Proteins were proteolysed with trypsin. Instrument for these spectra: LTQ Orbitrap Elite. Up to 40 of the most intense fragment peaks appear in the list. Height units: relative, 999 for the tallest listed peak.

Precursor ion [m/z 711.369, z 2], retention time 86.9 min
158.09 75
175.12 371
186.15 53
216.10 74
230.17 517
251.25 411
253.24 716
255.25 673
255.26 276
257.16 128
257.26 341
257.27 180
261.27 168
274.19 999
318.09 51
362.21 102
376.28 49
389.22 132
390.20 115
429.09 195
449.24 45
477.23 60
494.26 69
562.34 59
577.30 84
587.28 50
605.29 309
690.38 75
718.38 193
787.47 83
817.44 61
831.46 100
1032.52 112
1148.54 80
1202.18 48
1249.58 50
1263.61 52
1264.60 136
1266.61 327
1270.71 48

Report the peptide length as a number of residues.
Residues: 10.

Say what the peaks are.
y1-NH3 158.09; y1 175.12; tag ion 230.17; y2-NH3 257.16; y2 274.19; internal SDD 318.09; a1 362.21; y3 389.22; b1 390.20; a2 449.24; b2 477.23; a3 577.30; b3-H2O 587.28; b3 605.29; a4 690.38; b4 718.38; y7 817.44; b5 831.46; y9 1032.52; b8 1148.54

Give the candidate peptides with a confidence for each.
[TMT6plex]-C[Carbamidomethyl]SQLLSDDVR (prob. 99%)